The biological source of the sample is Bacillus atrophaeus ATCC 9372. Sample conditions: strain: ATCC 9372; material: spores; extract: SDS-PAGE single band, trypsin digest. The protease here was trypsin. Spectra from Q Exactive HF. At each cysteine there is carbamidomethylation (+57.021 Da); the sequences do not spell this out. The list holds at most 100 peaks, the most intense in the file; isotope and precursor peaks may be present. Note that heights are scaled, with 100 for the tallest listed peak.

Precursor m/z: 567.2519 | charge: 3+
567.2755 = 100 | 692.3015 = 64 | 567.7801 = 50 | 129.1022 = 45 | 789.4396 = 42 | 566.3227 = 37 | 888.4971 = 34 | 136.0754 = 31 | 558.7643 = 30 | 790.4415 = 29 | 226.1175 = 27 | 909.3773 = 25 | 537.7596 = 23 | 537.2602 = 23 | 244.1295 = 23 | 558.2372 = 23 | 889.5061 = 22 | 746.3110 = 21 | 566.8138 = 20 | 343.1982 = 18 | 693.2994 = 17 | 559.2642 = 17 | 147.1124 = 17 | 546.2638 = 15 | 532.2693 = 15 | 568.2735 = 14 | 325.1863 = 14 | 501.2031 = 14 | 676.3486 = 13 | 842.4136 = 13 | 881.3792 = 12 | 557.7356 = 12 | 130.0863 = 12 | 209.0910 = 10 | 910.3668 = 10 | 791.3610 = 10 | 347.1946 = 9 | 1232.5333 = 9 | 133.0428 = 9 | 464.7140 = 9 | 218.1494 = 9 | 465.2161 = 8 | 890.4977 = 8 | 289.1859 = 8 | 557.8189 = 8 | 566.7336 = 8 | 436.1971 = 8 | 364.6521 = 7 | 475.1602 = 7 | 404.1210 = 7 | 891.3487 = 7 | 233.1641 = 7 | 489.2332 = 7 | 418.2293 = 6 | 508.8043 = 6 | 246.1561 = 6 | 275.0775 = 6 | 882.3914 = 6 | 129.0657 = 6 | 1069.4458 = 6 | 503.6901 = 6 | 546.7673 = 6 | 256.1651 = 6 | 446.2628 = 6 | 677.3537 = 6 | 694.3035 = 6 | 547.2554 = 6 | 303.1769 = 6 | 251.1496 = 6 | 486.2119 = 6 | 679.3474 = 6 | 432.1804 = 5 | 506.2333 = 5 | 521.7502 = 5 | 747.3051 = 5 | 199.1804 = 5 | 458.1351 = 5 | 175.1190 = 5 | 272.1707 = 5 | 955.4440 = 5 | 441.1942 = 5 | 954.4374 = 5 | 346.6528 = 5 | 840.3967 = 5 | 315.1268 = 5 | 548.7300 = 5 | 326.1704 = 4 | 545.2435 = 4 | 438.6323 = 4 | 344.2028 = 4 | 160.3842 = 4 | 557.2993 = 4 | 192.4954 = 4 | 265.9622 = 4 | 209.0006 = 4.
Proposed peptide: GATTHYDYVCNEAAK, secure
Mods: only the fixed ones
Molecular formula: C72H106N20O26S
Precursor mass error: +1.8 ppm
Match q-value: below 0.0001
From protein: 6,7-dimethyl-8-ribityllumazine synthase (ribH, A0ABM5LYD6)
Organism: Bacillus atrophaeus
Residues whose order the peaks leave open: G1-A2, T3-H5
Matched peaks:
- 147.1124: y(1)
- 218.1494: y(2)
- 289.1859: y(3)
- 418.2293: y(4)
- 532.2693: y(5)
- 692.3015: y(6)
- 346.6528: y(6)++
- 791.3610: y(7)
- 954.4374: y(8)
- 1069.4458: y(9)
- 1232.5333: y(10)
- 129.0657: b(2)
- 746.3110: b(7)
- 909.3773: b(8)
- 129.1022: y(1)-H2O
- 130.0863: y(1)-NH3
- 364.6521: b(7)-H2O++
- 891.3487: b(8)-H2O
- 881.3792: a(8)
- 315.1268: int NEA
- 404.1210: int CNE
- 475.1602: int CNEA
- 133.0428: imm(C(cam))
- 136.0754: imm(Y)
- 693.2994: y(6) 13C
- 694.3035: y(6) 13C2
- 955.4440: y(8) 13C